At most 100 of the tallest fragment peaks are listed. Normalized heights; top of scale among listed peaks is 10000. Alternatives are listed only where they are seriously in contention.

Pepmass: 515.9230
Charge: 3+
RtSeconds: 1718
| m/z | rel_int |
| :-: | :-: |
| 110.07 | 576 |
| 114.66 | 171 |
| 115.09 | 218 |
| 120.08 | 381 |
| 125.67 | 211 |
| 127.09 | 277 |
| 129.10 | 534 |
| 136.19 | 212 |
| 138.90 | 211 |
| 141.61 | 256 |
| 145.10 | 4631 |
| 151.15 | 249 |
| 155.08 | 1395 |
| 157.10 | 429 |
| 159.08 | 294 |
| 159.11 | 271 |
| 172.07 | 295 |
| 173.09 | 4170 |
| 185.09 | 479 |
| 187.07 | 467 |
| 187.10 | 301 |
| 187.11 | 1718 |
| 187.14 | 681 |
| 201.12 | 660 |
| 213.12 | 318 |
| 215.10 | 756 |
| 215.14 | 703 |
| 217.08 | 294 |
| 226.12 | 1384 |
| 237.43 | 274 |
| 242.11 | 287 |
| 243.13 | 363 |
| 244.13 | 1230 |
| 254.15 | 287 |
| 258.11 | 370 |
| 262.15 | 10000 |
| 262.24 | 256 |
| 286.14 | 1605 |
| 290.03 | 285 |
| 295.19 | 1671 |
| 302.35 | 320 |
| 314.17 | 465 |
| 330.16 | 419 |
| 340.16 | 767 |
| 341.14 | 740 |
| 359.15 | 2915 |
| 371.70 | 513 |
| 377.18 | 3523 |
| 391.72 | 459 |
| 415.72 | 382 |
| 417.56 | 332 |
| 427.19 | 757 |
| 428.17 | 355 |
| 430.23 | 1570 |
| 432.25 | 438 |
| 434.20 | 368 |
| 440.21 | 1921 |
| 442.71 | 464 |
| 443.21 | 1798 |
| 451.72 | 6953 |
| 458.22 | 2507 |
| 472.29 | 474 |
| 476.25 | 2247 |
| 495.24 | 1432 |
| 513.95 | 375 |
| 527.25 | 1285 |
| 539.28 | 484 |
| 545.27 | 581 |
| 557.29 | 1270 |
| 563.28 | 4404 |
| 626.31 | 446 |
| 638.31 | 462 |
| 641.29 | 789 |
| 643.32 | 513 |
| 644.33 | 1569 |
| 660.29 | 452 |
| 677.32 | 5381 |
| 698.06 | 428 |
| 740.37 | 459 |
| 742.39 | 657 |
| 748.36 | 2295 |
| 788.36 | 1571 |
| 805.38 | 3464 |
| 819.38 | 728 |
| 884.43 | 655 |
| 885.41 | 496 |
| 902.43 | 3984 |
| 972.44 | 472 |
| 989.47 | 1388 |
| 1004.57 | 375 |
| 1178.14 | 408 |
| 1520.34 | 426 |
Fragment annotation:
145.10	a2
155.08	b2-H2O
157.10	int. SP-CO
159.08	int. AD-CO
159.11	int. VS-CO
173.09	b2
185.09	int. SP
187.07	int. AD
187.11	int. VS
215.10	int. DV
226.12	b3-H2O
242.11	int. SPG
244.13	b3
258.11	int. AAD
262.15	y2
286.14	int. ADV
314.17	int. DVV
330.16	y6-H2O^2
340.16	int. PGAN
341.14	b4-H2O
359.15	b4
377.18	y3
427.19	int. PGANS
430.23	a5
440.21	b5-H2O
442.71	y9-H2O^2
443.21	y9-NH3^2
451.72	y9^2
458.22	b5
476.25	y4
495.24	y10^2
539.28	b6-H2O
545.27	y5-H2O
557.29	b6
563.28	y5
626.31	b7-H2O
644.33	b7
660.29	y6-NH3
677.32	y6
748.36	y7
788.36	y8-NH3
805.38	y8
884.43	y9-H2O
885.41	y9-NH3
902.43	y9
972.44	y10-NH3
989.47	y10
Best match: TAADVVSPGANSVDSR
P(correct): 99%
Mods: none; Elemental formula: C62H104N20O26; Monoisotopic mass: 1544.7431 Da; Matched intensity: 81%; Species: Homo sapiens; Neutral mass: 1544.747 Da; Residues the ladder does not order: T1-A2, S15-R16

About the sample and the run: Taxon: Homo sapiens. SILAC-labelled A549 cells stimulated with TNF-alpha; tryptic digests enriched for phosphopeptides (TiO2) or diGly peptides (anti-K-GG, SCX fractions); FLAG-TNF receptor complex pull-downs separated by SDS-PAGE with in-gel digestion; LC-MS/MS on Q Exactive. Digest: trypsin. Fragmentation used: HCD.